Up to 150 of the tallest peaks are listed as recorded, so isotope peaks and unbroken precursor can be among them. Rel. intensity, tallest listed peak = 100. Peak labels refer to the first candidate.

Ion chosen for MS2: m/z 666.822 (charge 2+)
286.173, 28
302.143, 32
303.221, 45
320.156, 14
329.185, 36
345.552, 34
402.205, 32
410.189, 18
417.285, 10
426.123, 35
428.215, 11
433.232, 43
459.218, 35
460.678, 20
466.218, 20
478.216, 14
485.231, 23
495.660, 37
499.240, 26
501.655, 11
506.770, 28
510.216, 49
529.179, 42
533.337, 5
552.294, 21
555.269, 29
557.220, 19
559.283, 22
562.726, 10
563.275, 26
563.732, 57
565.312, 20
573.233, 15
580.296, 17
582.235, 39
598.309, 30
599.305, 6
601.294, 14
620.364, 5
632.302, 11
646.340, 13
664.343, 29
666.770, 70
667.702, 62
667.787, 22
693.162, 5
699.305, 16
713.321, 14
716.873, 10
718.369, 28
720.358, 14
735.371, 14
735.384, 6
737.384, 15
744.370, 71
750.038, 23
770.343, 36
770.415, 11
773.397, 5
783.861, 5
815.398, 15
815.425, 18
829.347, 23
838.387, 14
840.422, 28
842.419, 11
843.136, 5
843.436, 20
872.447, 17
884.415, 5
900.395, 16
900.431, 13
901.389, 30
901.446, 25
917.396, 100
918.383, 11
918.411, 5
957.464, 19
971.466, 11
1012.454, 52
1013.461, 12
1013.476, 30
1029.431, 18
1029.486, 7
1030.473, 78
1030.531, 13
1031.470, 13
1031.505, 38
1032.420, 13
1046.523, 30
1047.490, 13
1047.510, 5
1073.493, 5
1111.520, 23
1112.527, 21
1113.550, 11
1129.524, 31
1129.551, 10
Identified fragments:
| m/z | ion |
|---|---|
| 620.364 | y7 |
| 735.371 | y8 +D |
| 1046.523 | y11 +PDV |
| 598.309 | b6 |
| 713.321 | b7 +D |
| 770.343 | b8 +G |
| 917.396 | b9 +F |
| 1030.473 | b10 +L |
| 1129.551 | b11 +V |
| 580.296 | b6-H2O |
| 900.395 | b9-NH3 |
| 1012.454 | b10-H2O |
| 1013.476 | b10-NH3 |
| 1111.520 | b11-H2O |
| 599.305 | b6 isotope |
| 918.411 | b9 isotope |
| 1013.461 | b10-H2O isotope |
| 1031.470 | b10 isotope |
| 1047.510 | y11 isotope |
| 1112.527 | b11-H2O isotope |
First choice: ASQPDVDGFLVGGA (confidence 99%)
Mods: none; Calculated mass: 1331.6357 Da; Bonds covered: 7 of 13; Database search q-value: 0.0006; Protein match: Triosephosphate isomerase (TPI1, P60174); Measured neutral mass: 1331.629 Da; Peptide ends: one end was not made by the enzyme; Stretches of unproven order: A1-Q3, P4-V6, G12-A14

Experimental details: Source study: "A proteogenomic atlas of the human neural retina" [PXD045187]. This sample is of Homo sapiens origin. Experimental condition: material: neural retina; clinical group: healthy (no visual impairment). Enzyme used for proteolysis: chymotrypsin. For these measurements the instrument was timsTOF Pro 2.